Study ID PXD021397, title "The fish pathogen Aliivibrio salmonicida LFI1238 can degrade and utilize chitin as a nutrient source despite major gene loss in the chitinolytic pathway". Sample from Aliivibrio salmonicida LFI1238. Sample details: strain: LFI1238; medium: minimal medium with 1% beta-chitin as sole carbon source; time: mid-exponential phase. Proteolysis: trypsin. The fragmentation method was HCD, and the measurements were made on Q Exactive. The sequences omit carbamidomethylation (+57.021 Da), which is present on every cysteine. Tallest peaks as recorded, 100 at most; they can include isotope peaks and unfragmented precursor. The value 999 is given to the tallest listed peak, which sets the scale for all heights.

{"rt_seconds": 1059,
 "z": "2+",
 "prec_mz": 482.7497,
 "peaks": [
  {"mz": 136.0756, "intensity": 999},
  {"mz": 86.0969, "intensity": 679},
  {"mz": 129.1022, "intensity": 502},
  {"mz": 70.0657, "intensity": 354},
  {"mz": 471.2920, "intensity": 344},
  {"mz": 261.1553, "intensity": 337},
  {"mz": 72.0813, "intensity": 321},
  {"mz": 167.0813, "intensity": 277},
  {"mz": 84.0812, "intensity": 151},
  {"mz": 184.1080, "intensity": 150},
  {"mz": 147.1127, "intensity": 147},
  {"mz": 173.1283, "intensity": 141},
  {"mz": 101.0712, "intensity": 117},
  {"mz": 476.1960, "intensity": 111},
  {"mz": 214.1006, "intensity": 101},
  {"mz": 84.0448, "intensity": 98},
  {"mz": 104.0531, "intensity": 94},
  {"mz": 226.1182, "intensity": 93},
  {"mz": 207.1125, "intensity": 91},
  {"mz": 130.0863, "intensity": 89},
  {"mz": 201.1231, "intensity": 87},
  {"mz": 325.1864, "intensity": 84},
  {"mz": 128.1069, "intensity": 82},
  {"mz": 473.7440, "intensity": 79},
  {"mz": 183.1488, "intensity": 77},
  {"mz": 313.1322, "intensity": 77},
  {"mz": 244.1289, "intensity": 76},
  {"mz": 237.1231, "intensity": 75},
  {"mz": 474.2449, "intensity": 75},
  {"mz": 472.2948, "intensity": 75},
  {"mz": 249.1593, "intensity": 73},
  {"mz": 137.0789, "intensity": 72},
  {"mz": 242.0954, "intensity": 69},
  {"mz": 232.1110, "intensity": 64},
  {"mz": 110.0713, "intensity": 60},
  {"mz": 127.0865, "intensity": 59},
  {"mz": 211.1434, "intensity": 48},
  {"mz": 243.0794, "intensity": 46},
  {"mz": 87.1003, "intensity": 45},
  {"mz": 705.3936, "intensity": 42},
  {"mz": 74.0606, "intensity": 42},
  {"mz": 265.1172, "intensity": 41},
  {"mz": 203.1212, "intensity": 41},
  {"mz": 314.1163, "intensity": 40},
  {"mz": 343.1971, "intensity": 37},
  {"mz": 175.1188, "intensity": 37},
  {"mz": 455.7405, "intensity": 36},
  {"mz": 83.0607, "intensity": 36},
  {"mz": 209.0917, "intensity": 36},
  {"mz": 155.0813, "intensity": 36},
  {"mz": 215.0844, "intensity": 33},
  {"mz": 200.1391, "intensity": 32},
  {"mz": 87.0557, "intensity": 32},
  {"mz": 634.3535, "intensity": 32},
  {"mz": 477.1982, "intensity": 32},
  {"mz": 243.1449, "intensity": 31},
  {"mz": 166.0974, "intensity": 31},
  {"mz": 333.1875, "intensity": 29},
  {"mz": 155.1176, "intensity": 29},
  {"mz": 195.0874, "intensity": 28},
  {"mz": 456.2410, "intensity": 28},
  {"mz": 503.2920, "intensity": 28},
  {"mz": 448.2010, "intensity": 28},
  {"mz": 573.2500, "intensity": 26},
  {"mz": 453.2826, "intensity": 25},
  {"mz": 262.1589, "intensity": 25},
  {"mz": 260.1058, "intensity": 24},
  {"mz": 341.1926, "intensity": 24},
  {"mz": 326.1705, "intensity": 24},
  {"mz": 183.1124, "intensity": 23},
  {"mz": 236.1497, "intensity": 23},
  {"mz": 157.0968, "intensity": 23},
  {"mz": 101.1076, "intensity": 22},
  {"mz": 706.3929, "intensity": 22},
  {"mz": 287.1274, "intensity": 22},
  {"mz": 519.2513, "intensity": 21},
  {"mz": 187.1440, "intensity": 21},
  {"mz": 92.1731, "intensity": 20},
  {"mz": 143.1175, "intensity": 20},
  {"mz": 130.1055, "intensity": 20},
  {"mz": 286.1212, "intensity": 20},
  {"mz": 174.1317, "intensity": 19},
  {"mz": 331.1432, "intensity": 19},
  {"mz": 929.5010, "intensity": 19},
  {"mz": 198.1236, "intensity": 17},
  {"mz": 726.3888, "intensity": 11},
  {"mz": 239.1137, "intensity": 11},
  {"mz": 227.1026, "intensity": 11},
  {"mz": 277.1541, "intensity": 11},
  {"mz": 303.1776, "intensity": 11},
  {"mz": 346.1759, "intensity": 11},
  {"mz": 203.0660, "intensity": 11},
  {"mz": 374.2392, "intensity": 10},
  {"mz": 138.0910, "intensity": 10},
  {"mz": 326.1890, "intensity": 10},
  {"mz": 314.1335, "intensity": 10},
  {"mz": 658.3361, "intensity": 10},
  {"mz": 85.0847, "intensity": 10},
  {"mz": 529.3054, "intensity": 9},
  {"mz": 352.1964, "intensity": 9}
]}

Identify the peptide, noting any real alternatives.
{"QMAYPINK": 0.99}

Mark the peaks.
- P immonium, 70.0657
- Q-NH3 immonium, 84.0448
- K-NH3 immonium, 84.0812
- K-NH3 immonium iso1, 85.0847
- L/I immonium, 86.0969
- N immonium, 87.0557
- L/I immonium iso1, 87.1003
- a1, 101.0712
- K immonium, 101.1076
- M immonium, 104.0531
- y1-H2O, 129.1022
- y1-NH3, 130.0863
- y1-H2O iso1, 130.1055
- Y immonium, 136.0756
- Y immonium iso1, 137.0789
- y1, 147.1127
- internal PI-CO, 183.1488
- internal PI, 211.1434
- a2, 232.1110
- y4^2, 236.1497
- b2-H2O, 242.0954
- b2-NH3, 243.0794
- y2-H2O, 243.1449
- y2-NH3, 244.1289
- b2, 260.1058
- y2, 261.1553
- y2 iso1, 262.1589
- b3-H2O, 313.1322
- b3-NH3, 314.1163
- b3-H2O iso1, 314.1335
- internal PIN, 325.1864
- internal PIN iso1, 326.1890
- b3, 331.1432
- y3, 374.2392
- y4-H2O, 453.2826
- y4, 471.2920
- y4 iso1, 472.2948
- precursor-H2O^2, 473.7440
- precursor-H2O^2 iso1, 474.2449
- b4-H2O, 476.1960
- b4-H2O iso1, 477.1982
- b5-H2O, 573.2500
- y5, 634.3535
- y6, 705.3936
- y6 iso1, 706.3929

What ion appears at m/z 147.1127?
Assignment for m/z 147.1127: y1, i.e. the last residue (K), charge 1+.